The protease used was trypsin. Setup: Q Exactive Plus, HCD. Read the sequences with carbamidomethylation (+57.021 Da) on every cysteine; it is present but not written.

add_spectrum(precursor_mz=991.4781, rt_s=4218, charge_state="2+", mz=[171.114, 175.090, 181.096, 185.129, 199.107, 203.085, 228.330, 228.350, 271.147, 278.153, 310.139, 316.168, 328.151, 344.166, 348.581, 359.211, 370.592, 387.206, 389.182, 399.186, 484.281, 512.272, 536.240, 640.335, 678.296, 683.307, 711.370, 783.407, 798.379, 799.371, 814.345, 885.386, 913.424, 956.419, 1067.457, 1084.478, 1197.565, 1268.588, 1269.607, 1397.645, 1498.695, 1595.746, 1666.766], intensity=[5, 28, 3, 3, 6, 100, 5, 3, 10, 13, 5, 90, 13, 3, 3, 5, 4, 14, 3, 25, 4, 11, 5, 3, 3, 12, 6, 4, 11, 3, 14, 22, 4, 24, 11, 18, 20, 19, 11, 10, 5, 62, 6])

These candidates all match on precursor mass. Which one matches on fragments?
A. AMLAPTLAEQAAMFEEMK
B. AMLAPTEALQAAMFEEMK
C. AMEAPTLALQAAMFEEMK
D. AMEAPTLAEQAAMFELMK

Option: B; peptide: AMLAPTEALQAAMFEEMK. The b and y ion matches total 15 for A, 17 for B, 10 for C and 5 for D.

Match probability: 99%
Fragment ions:
y2 278.153
y4 536.240
y5 683.307
y6 814.345
y7 885.386
y8 956.419
y9 1084.478
y10 1197.565
y11 1268.588
y12 1397.645
y13 1498.695
y14 1595.746
y14++ 798.379
y15 1666.766
b2 203.085
b3 316.168
b4 387.206
y3-H2O 389.182
y9-NH3 1067.457
a2 175.090
a4 359.211
int PT-CO 171.114
int PT-H2O 181.096
int LA 185.129
int PT 199.107
int PTE-H2O 310.139
int PTE 328.151
int APTE 399.186
int PTEAL 512.272